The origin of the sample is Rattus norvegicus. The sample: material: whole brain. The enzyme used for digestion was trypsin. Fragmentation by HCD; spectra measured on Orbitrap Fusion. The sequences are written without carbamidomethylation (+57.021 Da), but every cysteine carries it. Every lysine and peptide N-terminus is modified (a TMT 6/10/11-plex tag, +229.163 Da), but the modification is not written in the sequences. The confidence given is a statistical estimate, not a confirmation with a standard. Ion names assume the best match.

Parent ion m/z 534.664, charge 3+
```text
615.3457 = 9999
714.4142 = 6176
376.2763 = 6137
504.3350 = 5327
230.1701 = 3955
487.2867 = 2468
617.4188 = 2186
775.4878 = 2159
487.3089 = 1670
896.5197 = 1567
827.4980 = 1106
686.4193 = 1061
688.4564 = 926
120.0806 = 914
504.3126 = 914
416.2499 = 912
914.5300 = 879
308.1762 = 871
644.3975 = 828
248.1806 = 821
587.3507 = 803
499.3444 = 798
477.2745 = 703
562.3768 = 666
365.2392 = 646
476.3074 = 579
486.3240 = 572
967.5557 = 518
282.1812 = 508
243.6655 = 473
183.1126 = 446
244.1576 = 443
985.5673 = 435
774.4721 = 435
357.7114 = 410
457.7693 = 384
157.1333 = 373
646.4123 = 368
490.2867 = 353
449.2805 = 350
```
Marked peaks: 230.17 -> intact tag | 244.16 -> y2-NH3(2+) | 376.28 -> y1 | 416.25 -> b1 | 486.32 -> y2-H2O | 487.29 -> b2 | 487.31 -> y2-NH3 | 504.34 -> y2 | 587.35 -> a3 | 615.35 -> b3 | 617.42 -> y3 | 686.42 -> a4 | 688.46 -> y4 | 714.41 -> b4 | 775.49 -> y5 | 827.50 -> b5 | 896.52 -> b6-H2O | 914.53 -> b6 | 967.56 -> b7-H2O | 985.57 -> b7
Likeliest peptide: WAQVLSALQK, 0.99
Calculated monoisotopic mass: 1600.9707 Da | Backbone bonds with an ion: 9 of 9 | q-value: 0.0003 | Source protein: TBC1 domain family member 14 (Tbc1d14, Q5CD77) | Location: 671-680 | Species: Rattus norvegicus | Order not fixed by the main ion series: none